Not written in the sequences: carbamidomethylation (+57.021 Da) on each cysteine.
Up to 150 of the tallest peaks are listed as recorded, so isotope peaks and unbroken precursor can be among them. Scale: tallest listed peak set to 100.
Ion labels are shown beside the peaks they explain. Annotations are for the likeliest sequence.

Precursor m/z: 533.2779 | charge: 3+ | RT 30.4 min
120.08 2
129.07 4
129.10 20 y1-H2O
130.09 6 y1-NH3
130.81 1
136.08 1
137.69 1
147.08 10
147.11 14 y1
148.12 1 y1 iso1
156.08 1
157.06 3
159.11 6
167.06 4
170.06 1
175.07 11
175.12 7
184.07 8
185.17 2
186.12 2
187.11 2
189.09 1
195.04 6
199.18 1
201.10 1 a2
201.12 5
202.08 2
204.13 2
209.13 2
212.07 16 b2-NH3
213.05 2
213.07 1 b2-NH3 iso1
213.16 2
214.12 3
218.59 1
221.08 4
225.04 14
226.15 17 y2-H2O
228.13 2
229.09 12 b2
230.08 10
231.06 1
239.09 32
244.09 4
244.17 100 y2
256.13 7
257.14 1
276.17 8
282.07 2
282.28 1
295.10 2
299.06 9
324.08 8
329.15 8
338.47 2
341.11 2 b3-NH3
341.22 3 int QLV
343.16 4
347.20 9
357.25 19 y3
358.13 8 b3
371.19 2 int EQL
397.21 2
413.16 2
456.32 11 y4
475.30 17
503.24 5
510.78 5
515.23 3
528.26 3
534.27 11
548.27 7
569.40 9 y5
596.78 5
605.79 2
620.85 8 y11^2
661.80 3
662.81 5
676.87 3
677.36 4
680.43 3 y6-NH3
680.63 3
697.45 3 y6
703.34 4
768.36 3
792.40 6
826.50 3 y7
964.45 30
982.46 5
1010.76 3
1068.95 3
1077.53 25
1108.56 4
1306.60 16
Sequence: NNEGDKNEQLVIPK
Est. probability: 0.99
PTMs: none
Theoretical neutral mass: 1596.8107 Da
Error: +0.7 ppm
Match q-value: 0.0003
Protein match: Serpentine receptor, putative (PF3D7_1131100, Q8II53)
Residues: 37-50
Protein's organism: Plasmodium falciparum
Measured neutral mass: 1596.812 Da

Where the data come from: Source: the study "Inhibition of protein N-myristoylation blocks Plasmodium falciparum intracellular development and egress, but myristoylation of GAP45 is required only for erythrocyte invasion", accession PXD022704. The sample was obtained from Plasmodium falciparum 3D7. Proteolysis was carried out with trypsin. Instrument used: Q Exactive.